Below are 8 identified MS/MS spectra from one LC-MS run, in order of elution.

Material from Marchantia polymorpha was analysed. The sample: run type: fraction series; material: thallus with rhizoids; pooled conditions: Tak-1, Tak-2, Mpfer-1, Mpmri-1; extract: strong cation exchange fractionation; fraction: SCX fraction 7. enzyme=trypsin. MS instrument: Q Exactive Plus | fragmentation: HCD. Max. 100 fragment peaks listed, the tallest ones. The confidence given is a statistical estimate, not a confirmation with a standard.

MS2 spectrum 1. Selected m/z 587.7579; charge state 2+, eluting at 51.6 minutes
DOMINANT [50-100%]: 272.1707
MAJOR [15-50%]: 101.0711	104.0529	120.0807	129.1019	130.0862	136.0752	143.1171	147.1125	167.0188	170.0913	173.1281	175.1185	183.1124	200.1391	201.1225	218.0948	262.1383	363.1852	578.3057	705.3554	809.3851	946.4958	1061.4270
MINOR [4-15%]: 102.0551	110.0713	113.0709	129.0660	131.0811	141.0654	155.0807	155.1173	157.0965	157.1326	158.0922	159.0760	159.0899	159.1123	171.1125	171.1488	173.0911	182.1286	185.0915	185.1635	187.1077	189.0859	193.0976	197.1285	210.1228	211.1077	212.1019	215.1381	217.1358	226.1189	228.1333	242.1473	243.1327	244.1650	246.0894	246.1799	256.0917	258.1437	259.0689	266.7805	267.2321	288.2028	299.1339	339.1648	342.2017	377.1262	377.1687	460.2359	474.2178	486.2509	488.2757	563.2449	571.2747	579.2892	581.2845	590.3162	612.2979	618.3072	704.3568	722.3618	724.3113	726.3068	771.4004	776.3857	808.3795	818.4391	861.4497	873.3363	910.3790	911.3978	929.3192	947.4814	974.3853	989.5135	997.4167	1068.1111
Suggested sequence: ISTM(ox)YWDDK
Estimated confidence: firm, 99%
Could also be: none close
PTMs: oxidation on M4; Explained intensity: 26%; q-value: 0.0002; Measured neutral mass: 1173.501 Da
Labelled peaks: 104.0529 [Imm-M]; 129.1019 [y1-H2O]; 130.0862 [y1-NH3]; 136.0752 [Imm-Y]; 147.1125 [y1]; 159.0899 [Imm-W]; 173.1281 [a2]; 183.1124 [b2-H2O]; 201.1225 [b2]; 262.1383 [y2]; 377.1687 [y3]; 563.2449 [y4]; 726.3068 [y5]; 873.3363 [y6]; 974.3853 [y7]; 997.4167 [y8-CH4SO]; 1061.4270 [y8]

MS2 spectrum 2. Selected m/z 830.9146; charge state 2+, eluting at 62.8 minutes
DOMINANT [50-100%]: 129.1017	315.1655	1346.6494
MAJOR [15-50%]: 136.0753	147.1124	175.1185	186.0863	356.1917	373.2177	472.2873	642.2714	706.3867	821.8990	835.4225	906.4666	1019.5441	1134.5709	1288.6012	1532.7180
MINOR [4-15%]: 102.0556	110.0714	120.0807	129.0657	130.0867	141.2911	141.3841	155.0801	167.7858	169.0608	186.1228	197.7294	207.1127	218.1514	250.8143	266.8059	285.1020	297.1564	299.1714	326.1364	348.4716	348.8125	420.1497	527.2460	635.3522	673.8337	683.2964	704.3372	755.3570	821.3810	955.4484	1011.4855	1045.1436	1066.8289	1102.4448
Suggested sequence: KGEPDDIAEAYVPTR
Estimated confidence: firm, 99%
Could also be: none close
PTMs: none; Explained intensity: 64%; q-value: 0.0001; Measured neutral mass: 1659.815 Da
Labelled peaks: 102.0556 [Imm-E]; 136.0753 [Imm-Y]; 175.1185 [y1]; 186.1228 [b2]; 297.1564 [b3-H2O]; 315.1655 [b3]; 356.1917 [y3-NH3]; 373.2177 [y3]; 472.2873 [y4]; 527.2460 [b5]; 635.3522 [y5]; 642.2714 [b6]; 673.8337 [y12^2+]; 706.3867 [y6]; 755.3570 [b7]; 821.8990 [p-H2O^2+]; 835.4225 [y7]; 906.4666 [y8]; 955.4484 [b9]; 1019.5441 [y9]; 1134.5709 [y10]; 1288.6012 [b12]; 1346.6494 [y12]; 1532.7180 [y14]

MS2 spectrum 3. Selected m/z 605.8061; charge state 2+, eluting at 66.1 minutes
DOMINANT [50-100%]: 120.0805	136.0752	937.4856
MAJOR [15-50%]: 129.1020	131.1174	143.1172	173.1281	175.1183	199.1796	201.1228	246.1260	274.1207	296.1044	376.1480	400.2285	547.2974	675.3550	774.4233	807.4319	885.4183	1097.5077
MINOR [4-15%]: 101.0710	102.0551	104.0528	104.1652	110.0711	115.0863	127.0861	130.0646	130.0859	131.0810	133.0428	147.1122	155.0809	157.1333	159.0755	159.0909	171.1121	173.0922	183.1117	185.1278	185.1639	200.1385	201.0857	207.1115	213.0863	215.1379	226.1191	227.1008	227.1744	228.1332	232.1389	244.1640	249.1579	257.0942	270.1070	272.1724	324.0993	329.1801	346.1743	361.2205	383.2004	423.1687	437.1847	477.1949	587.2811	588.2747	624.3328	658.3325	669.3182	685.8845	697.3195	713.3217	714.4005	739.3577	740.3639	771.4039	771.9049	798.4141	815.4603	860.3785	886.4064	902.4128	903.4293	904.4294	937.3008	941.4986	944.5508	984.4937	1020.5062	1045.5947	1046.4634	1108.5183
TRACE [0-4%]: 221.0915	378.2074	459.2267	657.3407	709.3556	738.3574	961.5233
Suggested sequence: IC(cam)YVQFPQR
Estimated confidence: firm, 99%
Could also be: none close
PTMs: carbamidomethylation on C2; Explained intensity: 45%; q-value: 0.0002; Measured neutral mass: 1209.598 Da
Labelled peaks: 101.0710 [Imm-Q]; 120.0805 [Imm-F]; 133.0428 [Imm-C(cam)]; 136.0752 [Imm-Y]; 175.1183 [y1]; 200.1385 [VQ-CO internal]; 226.1191 [PQ internal]; 228.1332 [VQ internal]; 246.1260 [a2]; 274.1207 [b2]; 296.1044 [C(cam)Y-CO internal]; 324.0993 [C(cam)Y internal]; 383.2004 [y3-NH3]; 400.2285 [y3]; 423.1687 [C(cam)YV internal]; 437.1847 [b3]; 547.2974 [y4]; 658.3325 [y5-NH3]; 675.3550 [y5]; 774.4233 [y6]; 937.4856 [y7]; 1097.5077 [y8]

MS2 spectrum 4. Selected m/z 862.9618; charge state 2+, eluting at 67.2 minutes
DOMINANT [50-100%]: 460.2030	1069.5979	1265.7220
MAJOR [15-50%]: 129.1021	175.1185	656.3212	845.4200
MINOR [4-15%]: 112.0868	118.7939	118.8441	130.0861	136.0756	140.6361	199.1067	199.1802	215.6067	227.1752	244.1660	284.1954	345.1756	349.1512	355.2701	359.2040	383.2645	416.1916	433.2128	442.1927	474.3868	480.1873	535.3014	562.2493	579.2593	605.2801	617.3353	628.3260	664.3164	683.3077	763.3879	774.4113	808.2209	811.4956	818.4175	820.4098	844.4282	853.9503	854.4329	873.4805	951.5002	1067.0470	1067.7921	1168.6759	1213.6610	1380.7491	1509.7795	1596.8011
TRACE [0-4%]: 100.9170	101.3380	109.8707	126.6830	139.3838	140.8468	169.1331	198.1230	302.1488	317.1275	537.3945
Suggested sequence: KSEDPVPVVLVENSGR
Estimated confidence: firm, 99%
Could also be: none close
PTMs: none; Explained intensity: 64%; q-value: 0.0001; Measured neutral mass: 1723.909 Da
Labelled peaks: 112.0868 [Imm-R-NH3]; 175.1185 [y1]; 198.1230 [b2-H2O]; 199.1067 [b2-NH3]; 302.1488 [y3-NH3]; 345.1756 [b3]; 416.1916 [y4-NH3]; 433.2128 [y4]; 442.1927 [b4-H2O]; 460.2030 [b4]; 535.3014 [y10^2+]; 562.2493 [y5]; 628.3260 [a6]; 656.3212 [b6]; 774.4113 [y7]; 853.9503 [p-H2O^2+]; 854.4329 [p-NH3^2+]; 873.4805 [y8]; 951.5002 [b9]; 1069.5979 [y10]; 1168.6759 [y11]; 1265.7220 [y12]; 1380.7491 [y13]; 1509.7795 [y14]; 1596.8011 [y15]

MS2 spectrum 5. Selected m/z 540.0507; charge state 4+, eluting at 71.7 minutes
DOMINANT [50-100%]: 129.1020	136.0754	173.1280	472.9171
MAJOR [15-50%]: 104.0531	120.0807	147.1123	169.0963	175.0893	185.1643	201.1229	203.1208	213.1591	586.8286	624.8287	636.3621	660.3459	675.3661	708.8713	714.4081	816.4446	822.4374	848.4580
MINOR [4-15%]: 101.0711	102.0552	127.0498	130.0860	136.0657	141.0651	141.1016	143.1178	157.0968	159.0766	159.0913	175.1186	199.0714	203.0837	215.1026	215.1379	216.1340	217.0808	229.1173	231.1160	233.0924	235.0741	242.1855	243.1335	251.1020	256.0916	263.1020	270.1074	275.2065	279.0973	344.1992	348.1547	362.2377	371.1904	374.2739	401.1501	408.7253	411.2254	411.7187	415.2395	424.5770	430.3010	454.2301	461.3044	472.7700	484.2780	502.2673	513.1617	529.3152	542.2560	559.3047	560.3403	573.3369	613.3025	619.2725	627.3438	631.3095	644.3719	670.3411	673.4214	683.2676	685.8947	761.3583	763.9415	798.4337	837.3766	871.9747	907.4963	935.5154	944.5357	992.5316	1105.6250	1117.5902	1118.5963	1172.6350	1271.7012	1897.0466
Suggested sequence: VIMASEVGVVDIKPEEVSKK
Estimated confidence: firm, 99%
Could also be: none close
PTMs: none; Explained intensity: 42%; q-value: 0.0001; Measured neutral mass: 2156.174 Da
Labelled peaks: 102.0552 [Imm-E]; 104.0531 [Imm-M]; 129.1020 [y1-H2O]; 130.0860 [y1-NH3]; 147.1123 [y1]; 185.1643 [a2]; 213.1591 [b2]; 275.2065 [y2]; 344.1992 [b3]; 362.2377 [y3]; 371.1904 [GVVD internal]; 408.7253 [y7^2+]; 415.2395 [b4]; 424.5770 [y11^3+]; 461.3044 [y4]; 472.7700 [y8^2+]; 502.2673 [b5]; 529.3152 [y9^2+]; 586.8286 [y10^2+]; 613.3025 [b6-H2O]; 631.3095 [b6]; 636.3621 [y11^2+]; 670.3411 [PEEVSK internal]; 685.8947 [y12^2+]; 714.4081 [y13^2+]; 763.9415 [y14^2+]; 798.4337 [y7-H2O]; 816.4446 [y7]; 871.9747 [y16^2+]; 907.4963 [y17^2+]; 944.5357 [y8]

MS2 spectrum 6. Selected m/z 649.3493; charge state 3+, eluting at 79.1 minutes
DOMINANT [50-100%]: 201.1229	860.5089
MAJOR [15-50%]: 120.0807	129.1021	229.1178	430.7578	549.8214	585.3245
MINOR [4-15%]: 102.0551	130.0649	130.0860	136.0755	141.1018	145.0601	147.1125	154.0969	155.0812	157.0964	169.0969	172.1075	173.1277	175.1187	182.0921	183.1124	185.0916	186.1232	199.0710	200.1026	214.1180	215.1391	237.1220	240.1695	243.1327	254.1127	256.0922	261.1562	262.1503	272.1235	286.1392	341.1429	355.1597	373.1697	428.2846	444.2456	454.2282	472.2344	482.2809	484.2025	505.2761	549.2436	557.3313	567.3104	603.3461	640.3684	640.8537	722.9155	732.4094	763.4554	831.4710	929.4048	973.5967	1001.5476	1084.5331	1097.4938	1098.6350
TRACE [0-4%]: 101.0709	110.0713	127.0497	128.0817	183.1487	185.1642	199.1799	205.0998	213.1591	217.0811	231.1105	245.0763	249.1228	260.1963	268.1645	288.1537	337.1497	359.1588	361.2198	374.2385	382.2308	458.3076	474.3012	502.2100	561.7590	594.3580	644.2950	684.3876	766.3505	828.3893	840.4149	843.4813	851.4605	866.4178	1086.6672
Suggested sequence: DLGSEPSSSLLPPAHLVAR
Estimated confidence: firm, 99%
Could also be: none close
PTMs: none; Explained intensity: 51%; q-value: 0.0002; Measured neutral mass: 1945.026 Da
Labelled peaks: 102.0551 [Imm-E]; 110.0713 [Imm-H]; 127.0497 [GS-H2O internal]; 141.1018 [PA-CO internal]; 145.0601 [GS internal]; 157.0964 [PS-CO internal]; 169.0969 [PA internal]; 175.1187 [y1]; 185.0916 [PS internal]; 185.1642 [LV-CO internal]; 199.0710 [SE-H2O internal]; 201.1229 [a2]; 213.1591 [LV internal]; 217.0811 [SE internal]; 229.1178 [b2]; 254.1127 [PSS-H2O internal]; 272.1235 [PSS internal]; 286.1392 [b3]; 288.1537 [SSL internal]; 355.1597 [b4-H2O]; 373.1697 [b4]; 382.2308 [y7^2+]; 430.7578 [y8^2+]; 458.3076 [y4]; 484.2025 [b5-H2O]; 502.2100 [b5]; 585.3245 [PSSSLL internal]; 722.9155 [y14^2+]; 763.4554 [y7]; 843.4813 [y8-NH3]; 860.5089 [y8]; 973.5967 [y9]; 1086.6672 [y10]

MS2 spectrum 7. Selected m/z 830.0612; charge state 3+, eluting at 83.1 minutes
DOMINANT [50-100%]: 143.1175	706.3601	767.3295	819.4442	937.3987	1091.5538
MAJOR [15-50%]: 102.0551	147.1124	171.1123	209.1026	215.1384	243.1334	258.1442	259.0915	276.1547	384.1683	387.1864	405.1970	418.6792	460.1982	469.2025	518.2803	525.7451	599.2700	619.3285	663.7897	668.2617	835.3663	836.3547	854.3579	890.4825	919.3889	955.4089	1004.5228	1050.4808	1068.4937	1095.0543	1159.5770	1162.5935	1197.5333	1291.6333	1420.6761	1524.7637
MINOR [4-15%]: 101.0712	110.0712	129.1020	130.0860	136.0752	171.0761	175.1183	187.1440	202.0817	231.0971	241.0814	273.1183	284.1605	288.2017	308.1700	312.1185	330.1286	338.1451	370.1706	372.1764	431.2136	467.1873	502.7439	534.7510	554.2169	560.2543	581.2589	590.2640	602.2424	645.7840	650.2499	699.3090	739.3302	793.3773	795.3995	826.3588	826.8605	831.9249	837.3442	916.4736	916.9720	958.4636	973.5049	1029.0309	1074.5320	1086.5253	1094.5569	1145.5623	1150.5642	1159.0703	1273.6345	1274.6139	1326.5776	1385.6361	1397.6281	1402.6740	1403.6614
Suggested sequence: AHEESNVSTIEEASNALSTLEEK
Estimated confidence: firm, 99%
Could also be: none close
PTMs: none; Explained intensity: 77%; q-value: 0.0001; Measured neutral mass: 2487.162 Da
Labelled peaks: 102.0551 [Imm-E]; 110.0712 [Imm-H]; 129.1020 [y1-H2O]; 130.0860 [y1-NH3]; 147.1124 [y1]; 187.1440 [TI-CO internal]; 202.0817 [SN internal]; 209.1026 [b2]; 215.1384 [TI internal]; 231.0971 [EE-CO internal]; 241.0814 [EE-H2O internal]; 243.1334 [IE internal]; 258.1442 [y2-H2O]; 259.0915 [EE internal]; 273.1183 [ASN internal]; 276.1547 [y2]; 312.1185 [EEA-H2O internal]; 330.1286 [EEA internal]; 338.1451 [b3]; 372.1764 [IEE internal]; 384.1683 [b7^2+]; 387.1864 [y3-H2O]; 405.1970 [y3]; 418.6792 [b8-H2O^2+]; 431.2136 [STIE internal]; 467.1873 [b4]; 469.2025 [b9-H2O^2+]; 518.2803 [y4]; 525.7451 [b10-H2O^2+]; 534.7510 [b10^2+]; 554.2169 [b5]; 590.2640 [b11-H2O^2+]; 599.2700 [b11^2+]; 619.3285 [y5]; 650.2499 [b6-H2O]; 663.7897 [b12^2+]; 668.2617 [b6]; 699.3090 [b13^2+]; 706.3601 [y6]; 739.3302 [a7]; 767.3295 [b7]; 819.4442 [y7]; 826.3588 [b16-H2O^2+]; 826.8605 [b16-NH3^2+]; 835.3663 [b16^2+]; 836.3547 [b8-H2O]; 854.3579 [b8]; 890.4825 [y8]; 937.3987 [b9-H2O]; 955.4089 [b9]; 1004.5228 [y9]; 1050.4808 [b10-H2O]; 1068.4937 [b10]; 1074.5320 [y10-NH3]; 1091.5538 [y10]; 1145.5623 [y11-NH3]; 1162.5935 [y11]; 1197.5333 [b11]; 1273.6345 [y12-H2O]; 1274.6139 [y12-NH3]; 1291.6333 [y12]; 1326.5776 [b12]; 1402.6740 [y13-H2O]; 1403.6614 [y13-NH3]; 1420.6761 [y13]
Further peaks fit a co-eluting peptide: AVEDQIGLHPELVQYSYQELR/3 at m/z 829.76, with 171.1123 [b2]; 175.1183 [y1]; 288.2017 [y2]; 795.3995 [y6]; 958.4636 [y7]; 1086.5253 [y8]; 1524.7637 [y12]

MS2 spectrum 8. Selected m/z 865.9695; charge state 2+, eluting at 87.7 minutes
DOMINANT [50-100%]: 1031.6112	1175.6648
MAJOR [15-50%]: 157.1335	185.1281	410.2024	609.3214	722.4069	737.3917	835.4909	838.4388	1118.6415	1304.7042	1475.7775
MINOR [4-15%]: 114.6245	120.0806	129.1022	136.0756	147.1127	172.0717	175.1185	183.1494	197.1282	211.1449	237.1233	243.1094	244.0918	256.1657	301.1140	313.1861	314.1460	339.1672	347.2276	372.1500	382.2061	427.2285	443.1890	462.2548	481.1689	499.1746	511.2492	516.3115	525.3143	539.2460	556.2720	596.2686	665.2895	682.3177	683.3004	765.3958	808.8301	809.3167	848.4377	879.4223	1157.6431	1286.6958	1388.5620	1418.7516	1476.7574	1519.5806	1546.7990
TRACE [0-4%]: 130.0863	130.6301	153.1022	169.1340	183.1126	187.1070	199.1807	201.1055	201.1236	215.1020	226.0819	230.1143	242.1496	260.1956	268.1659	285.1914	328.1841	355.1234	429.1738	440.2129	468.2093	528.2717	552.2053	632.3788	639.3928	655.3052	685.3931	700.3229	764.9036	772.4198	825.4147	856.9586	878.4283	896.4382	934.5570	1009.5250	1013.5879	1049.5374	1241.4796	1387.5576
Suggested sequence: LAAGNEGSPVILFDSLK
Estimated confidence: firm, 99%
Could also be: none close
PTMs: none; Explained intensity: 69%; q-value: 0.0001; Measured neutral mass: 1729.924 Da
Labelled peaks: 120.0806 [Imm-F]; 129.1022 [y1-H2O]; 130.0863 [y1-NH3]; 147.1127 [y1]; 157.1335 [a2]; 169.1340 [PV-CO internal]; 172.0717 [GN internal]; 183.1126 [SL-H2O internal]; 185.1281 [b2]; 197.1282 [PV internal]; 201.1236 [SL internal]; 226.0819 [NE-H2O internal]; 243.1094 [AGN internal]; 244.0918 [NE internal]; 256.1657 [b3]; 260.1956 [y2]; 285.1914 [a4]; 301.1140 [GNE internal]; 313.1861 [b4]; 314.1460 [AAGN internal]; 347.2276 [y3]; 372.1500 [AGNE internal]; 410.2024 [b5-NH3]; 427.2285 [b5]; 462.2548 [y4]; 516.3115 [y9^2+]; 539.2460 [b6-NH3]; 556.2720 [b6]; 596.2686 [b7-NH3]; 609.3214 [y5]; 682.3177 [b8-H2O]; 683.3004 [b8-NH3]; 685.3931 [PVILFD internal]; 700.3229 [b8]; 722.4069 [y6]; 764.9036 [y15-H2O^2+]; 765.3958 [y15-NH3^2+]; 835.4909 [y7]; 856.9586 [p-H2O^2+]; 878.4283 [b10-H2O]; 879.4223 [b10-NH3]; 896.4382 [b10]; 934.5570 [y8]; 1009.5250 [b11]; 1031.6112 [y9]; 1118.6415 [y10]; 1157.6431 [y11-H2O]; 1175.6648 [y11]; 1286.6958 [y12-H2O]; 1304.7042 [y12]; 1418.7516 [y13]; 1475.7775 [y14]; 1546.7990 [y15]